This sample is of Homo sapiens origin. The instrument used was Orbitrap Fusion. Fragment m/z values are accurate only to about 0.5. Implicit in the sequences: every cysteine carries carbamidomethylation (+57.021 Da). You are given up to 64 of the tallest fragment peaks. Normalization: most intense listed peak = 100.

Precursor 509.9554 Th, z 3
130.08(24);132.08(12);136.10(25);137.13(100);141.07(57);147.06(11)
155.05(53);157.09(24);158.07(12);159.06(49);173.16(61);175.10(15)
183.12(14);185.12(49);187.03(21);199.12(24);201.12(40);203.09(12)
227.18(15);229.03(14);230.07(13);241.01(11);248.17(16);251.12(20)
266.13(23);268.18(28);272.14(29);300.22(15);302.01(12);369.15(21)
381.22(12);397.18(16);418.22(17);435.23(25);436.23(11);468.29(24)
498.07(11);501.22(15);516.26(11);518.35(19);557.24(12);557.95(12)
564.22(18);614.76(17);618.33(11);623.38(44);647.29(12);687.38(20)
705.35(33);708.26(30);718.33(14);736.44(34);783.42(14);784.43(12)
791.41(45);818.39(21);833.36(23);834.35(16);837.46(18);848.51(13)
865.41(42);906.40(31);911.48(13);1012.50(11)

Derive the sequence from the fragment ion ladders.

Converting the precursor at m/z 509.9554 (3+) to neutral mass gives 1526.844 Da.

From the C-terminus, the y series, with water plus one proton (19.018) as its origin:
y? 155.05: +136.03 = an unread stretch
y? 268.18: +113.13 = L/I
y? 381.22: +113.04 = L/I
y? 518.35: +137.13 = H
y? 647.29: +128.94 = E
y? 783.42: +136.13 = an unread stretch
y? 911.48: +128.06 = K/Q
y? 1012.50: +101.02 = T
Intact peptide (MH+) less the final y ion: 515.35 = an unread stretch

b ladder, read from the N-terminal end, beginning with a proton (1.007):
b2 300.22: +299.21 = perhaps L/I + W (order unknown)
b4 516.26: +216.04 = perhaps D + T, or E + S (order unknown)

Result: {299.21}{216.04}T(K/Q){136.13}EHLL{136.03}, incomplete where a mass is shown. I and L are not distinguished.

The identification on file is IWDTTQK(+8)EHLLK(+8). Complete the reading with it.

IW accounts for the 299.21 gap (calc. 299.163).
DT accounts for the 216.04 gap (calc. 216.075).
K(+8) accounts for the 136.13 gap (calc. 136.109).
K(+8) accounts for the 136.03 gap (calc. 136.109).
The whole peptide comes to 1526.843 Da, against 1526.844 measured.

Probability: 99%
Peak labels: 137.13 = y1-H2O; 155.05 = y1; 159.06 = W immonium; 268.18 = y2; 272.14 = a2; 300.22 = b2; 381.22 = y3; 397.18 = b3-H2O; 516.26 = b4; 518.35 = y4; 557.24 = y9++; 614.76 = y10++; 647.29 = y5; 687.38 = b11++; 708.26 = y11++; 783.42 = y6; 911.48 = y7; 1012.50 = y8